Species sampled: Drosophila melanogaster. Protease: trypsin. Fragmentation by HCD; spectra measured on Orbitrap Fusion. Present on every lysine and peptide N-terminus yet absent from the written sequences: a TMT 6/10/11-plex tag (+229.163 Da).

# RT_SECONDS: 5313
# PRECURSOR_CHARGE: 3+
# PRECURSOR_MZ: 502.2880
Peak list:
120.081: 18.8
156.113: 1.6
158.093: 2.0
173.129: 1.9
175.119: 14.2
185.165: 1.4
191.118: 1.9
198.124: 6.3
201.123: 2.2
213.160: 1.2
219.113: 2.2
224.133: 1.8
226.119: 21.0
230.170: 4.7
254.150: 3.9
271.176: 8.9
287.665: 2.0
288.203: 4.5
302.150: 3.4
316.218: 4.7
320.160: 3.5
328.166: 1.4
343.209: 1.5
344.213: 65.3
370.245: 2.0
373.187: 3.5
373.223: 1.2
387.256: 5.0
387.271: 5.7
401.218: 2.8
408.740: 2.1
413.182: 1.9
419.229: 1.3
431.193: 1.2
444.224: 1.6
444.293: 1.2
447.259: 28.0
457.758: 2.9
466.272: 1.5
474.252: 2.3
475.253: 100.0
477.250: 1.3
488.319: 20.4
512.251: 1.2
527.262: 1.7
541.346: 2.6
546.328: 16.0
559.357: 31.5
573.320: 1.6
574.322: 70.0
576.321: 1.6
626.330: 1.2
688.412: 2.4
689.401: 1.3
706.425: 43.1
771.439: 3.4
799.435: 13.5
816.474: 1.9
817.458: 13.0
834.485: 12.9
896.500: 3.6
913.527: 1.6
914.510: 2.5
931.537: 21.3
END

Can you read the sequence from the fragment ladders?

Charge 3+ and m/z 502.2880 put the neutral mass of the precursor at 1503.842 Da.

Beginning at water plus a proton (19.018), read the y ions from the C-terminus:
y1 175.119: +156.101 = R
y2 288.203: +113.084 = L/I
y3 387.271: +99.068 = V
y4 488.319: +101.048 = T
y5 559.357: +71.038 = A
y6 706.425: +147.068 = F
y7 834.485: +128.060 = Q
y8 931.537: +97.052 = P
Last y ion to whole peptide (MH+): 573.31 = a gap (residues unknown)

b series, reading in from the N-terminus, initial value a proton (1.007):
b1 344.213: +343.206 = N with the terminal +229.16
b2 475.253: +131.040 = M
b3 574.322: +99.069 = V
b5 799.435: +225.113 = a gap that fits P + Q (order open)

The match is the peptide NMVPQFATVIR. Its calculated mass is 1503.843 Da. The masses do not tell L from I, so that choice is not read from the ladders.

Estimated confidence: very strong
Ion assignments:
F immonium 120.081
y1-NH3 158.093
int TV-CO 173.129
y1 175.119
int VI-CO 185.165
int FA-CO 191.118
int PQ-CO 198.124
int TV 201.123
int VI 213.160
int FA 219.113
int PQ 226.119
intact tag 230.170
y2-NH3 271.176
y2 288.203
int FAT-H2O 302.150
a1 316.218
int FAT 320.160
b1 344.213
y3-NH3 370.245
int PQF 373.187
y3 387.271
y7-H2O^2 408.740
int FATV 419.229
int PQFA 444.224
a2 447.259
y8-NH3^2 457.758
y8^2 466.272
b2 475.253
y4 488.319
y5-H2O 541.346
a3 546.328
y5 559.357
b3 574.322
y6-H2O 688.412
y6-NH3 689.401
y6 706.425
a5 771.439
b5 799.435
y7-H2O 816.474
y7-NH3 817.458
y7 834.485
y8-H2O 913.527
y8-NH3 914.510
y8 931.537